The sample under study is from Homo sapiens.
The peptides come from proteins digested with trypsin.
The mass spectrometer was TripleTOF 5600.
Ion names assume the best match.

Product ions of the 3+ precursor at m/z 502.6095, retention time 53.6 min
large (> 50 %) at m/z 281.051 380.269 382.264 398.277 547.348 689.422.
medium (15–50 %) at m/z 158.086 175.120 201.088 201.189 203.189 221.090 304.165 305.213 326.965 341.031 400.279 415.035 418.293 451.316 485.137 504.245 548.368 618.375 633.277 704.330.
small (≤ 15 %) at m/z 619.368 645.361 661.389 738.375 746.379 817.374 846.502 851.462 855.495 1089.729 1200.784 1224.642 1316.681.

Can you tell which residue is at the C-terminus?
That is arginine (R).

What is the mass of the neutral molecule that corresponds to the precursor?
With 1.00728 as the proton mass, (m/z − 1.00728) × 3 = 1504.807 Da.

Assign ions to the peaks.
ion	m/z
b2	547.35
b4	689.42
y1	175.12
y6	704.33
y5	633.28
b3	618.38
intact tag	305.21
y4	504.25
y2	304.17
b1	418.29

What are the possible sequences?
[iTRAQ8plex]-LEAAIAEAEER
P(correct): 99%